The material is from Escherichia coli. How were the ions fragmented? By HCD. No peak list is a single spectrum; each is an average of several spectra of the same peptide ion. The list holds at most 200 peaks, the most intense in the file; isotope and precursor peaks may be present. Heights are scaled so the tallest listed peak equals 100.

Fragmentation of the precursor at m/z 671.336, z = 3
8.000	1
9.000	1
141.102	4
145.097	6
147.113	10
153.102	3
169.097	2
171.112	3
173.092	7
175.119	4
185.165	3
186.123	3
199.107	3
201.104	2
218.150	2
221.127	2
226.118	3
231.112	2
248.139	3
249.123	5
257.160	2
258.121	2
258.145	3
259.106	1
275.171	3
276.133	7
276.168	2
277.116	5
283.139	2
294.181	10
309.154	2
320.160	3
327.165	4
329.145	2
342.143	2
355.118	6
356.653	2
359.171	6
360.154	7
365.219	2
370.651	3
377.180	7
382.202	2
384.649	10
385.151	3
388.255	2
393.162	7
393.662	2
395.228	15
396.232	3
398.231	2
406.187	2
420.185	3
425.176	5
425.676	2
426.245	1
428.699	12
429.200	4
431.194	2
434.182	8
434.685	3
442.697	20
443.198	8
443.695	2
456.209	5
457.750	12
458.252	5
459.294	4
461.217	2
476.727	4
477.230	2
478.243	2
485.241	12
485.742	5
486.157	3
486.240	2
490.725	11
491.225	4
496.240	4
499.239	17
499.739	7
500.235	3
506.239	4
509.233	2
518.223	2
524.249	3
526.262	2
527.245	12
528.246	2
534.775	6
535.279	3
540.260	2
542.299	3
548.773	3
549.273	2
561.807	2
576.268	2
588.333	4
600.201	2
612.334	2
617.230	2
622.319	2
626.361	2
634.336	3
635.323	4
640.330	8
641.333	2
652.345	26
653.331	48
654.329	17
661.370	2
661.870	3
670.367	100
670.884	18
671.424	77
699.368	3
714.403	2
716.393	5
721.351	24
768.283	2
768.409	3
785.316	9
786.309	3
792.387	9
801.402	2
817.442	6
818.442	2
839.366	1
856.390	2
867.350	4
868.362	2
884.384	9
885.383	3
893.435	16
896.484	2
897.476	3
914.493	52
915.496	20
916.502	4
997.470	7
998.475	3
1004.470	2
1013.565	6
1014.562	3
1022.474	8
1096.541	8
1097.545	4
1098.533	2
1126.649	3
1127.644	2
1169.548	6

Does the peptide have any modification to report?
Yes. Modification entry: carboxymethylation on C1 and carboxymethylation on K7.

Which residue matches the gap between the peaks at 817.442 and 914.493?
The residue mass of proline (P) is 97.053, which matches the gap of 97.051.

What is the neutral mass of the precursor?
It is 2010.986 Da, since (m/z − 1.00728) × 3 gives that value.

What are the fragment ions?
147.113 [y1 +K] | 275.171 [y2 +Q] | 388.255 [y3 +I] | 459.294 [y4 +A] | 588.333 [y5 +E] | 716.393 [y6 +Q] | 817.442 [y7 +T] | 914.493 [y8 +P] | 457.750 [y8^2] | 1013.565 [y9 +V] | 1126.649 [y10 +L] | 897.476 [y16^2] | 257.160 [y2-H2O] | 258.145 [y2-NH3] | 699.368 [y6-NH3] | 896.484 [y8-H2O] | 458.252 [y8^2+i] | 818.442 [y7+i] | 915.496 [y8+i] | 916.502 [y8+2i] | 1014.562 [y9+i] | 1127.644 [y10+i]

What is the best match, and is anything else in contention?
C(cm)GHMGGK(cm)VLVPTQEAIQK (prob. 99%)

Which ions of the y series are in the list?
y1, y2, y3, y4, y5, y6, y7, y8, y9, y10 and y16.

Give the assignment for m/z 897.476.
The ion y16^2 accounts for m/z 897.476: the last 16 residues (HMGGKVLVPTQEAIQK), charge 2+.

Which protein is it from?
Isocitrate lyase (aceA, P0A9G6), residues 195 to 212.